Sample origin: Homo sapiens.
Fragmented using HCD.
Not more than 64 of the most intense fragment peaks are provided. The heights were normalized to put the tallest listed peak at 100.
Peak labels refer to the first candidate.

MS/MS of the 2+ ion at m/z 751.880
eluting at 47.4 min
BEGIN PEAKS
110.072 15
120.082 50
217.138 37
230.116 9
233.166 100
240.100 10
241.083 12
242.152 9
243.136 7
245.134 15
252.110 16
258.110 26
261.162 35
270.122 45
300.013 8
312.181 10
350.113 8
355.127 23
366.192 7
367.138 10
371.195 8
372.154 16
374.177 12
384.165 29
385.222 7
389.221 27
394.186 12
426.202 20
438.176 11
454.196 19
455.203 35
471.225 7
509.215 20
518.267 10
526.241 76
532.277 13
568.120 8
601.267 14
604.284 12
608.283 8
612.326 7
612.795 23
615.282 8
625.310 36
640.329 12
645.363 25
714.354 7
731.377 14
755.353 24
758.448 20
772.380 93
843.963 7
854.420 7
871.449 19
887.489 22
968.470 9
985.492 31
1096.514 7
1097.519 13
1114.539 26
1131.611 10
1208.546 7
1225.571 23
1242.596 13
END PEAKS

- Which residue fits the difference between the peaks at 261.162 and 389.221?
  With a residue mass of 128.059, glutamine (Q) matches the gap of 128.059.

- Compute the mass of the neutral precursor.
  1501.745 Da = 2 × (m/z − 1.00728).

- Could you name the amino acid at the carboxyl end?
  N, that is, asparagine.

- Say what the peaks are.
  270.122 = y2, 384.165 = y3, 455.203 = y4, 526.241 = y5, 625.310 = y6, 772.380 = y7, 871.449 = y8, 985.492 = y9, 1114.539 = y10, 1242.596 = y11, 261.162 = b2, 389.221 = b3, 518.267 = b4, 731.377 = b6, 252.110 = y2-H2O, 367.138 = y3-NH3, 438.176 = y4-NH3, 509.215 = y5-NH3, 608.283 = y6-NH3, 755.353 = y7-NH3, 854.420 = y8-NH3, 968.470 = y9-NH3, 1097.519 = y10-NH3, 1225.571 = y11-NH3, 612.795 = y11-H2O 2+, 615.282 = b5-NH3, 714.354 = b6-NH3, 233.166 = a2, 230.116 = int QE-CO, 240.100 = int QE-H2O, 242.152 = int IQ, 258.110 = int QE, 371.195 = int IQE, 372.154 = int QEN, 394.186 = int AANH, 471.225 = int QENV, 110.072 = imm. H, 120.082 = imm. F

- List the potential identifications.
  FIQENVFVAANHN
How sure: high

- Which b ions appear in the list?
  b2, b3, b4 and b6.

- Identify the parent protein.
  Uridine 5'-monophosphate synthase (UMPS, P11172), residues 200 to 212.

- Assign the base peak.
  The peak at m/z 233.166 is assigned to a2, which represents the first 2 residues (FI), charge 1+, minus CO.

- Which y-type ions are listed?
  y2, y3, y4, y5, y6, y7, y8, y9, y10 and y11.